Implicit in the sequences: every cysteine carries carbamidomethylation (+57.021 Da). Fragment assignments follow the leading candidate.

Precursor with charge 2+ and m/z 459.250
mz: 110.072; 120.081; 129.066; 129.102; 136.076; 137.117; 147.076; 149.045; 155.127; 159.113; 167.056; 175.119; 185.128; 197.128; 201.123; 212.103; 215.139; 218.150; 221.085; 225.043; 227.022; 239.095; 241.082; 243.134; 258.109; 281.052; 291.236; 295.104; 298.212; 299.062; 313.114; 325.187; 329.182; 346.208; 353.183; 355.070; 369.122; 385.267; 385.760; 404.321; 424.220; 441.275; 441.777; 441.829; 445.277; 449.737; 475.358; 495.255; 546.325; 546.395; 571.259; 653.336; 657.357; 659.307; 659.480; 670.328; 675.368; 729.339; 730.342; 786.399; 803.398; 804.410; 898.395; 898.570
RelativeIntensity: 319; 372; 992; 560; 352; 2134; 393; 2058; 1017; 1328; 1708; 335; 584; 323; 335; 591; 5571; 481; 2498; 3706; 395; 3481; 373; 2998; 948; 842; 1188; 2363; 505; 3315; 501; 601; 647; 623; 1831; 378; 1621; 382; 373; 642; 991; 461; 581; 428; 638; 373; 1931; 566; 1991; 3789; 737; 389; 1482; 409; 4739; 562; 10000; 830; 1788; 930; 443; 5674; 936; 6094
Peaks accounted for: 218.150 [y2 +AK], 346.208 [y3 +Q], 445.277 [y4 +V], 546.325 [y5 +T], 675.368 [y6 +E], 804.410 [y7 +E], 243.134 [b2 +LE], 129.102 [y1-H2O], 201.123 [y2-NH3], 329.182 [y3-NH3], 657.357 [y6-H2O], 786.399 [y7-H2O], 215.139 [a2]
Leading candidate: LEETVQAK, 0.99
Mods: none | Molecular formula: C39H68N10O15 | Theoretical neutral mass: 916.4866 Da | Intensity explained: 33% | Organism: Homo sapiens | Measured neutral mass: 916.485 Da

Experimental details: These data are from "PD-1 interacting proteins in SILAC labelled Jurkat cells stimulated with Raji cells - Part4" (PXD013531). Origin (species): Homo sapiens. The study identifies proteins that interact with PD-1 in Jurkat T cells expressing Twin-Strep-tagged PD-1 after contact with SILAC heavy-labelled Raji B cells, expressing or lacking PD-L1, that present the superantigen SEE. Cells were analysed before stimulation and after 2 min of stimulation, in three independent replicates. Experimental condition: strain: Jurkat T cells with heavy-labelled Raji B cells; material: PD-1-OST affinity-purified complexes from cell lysate; extract: Strep-Tactin affinity purification. Proteins were digested with trypsin. For these measurements the instrument was Orbitrap Fusion Lumos. Processing: isotope clusters collapsed and converted to charge 1; other peaks left as measured.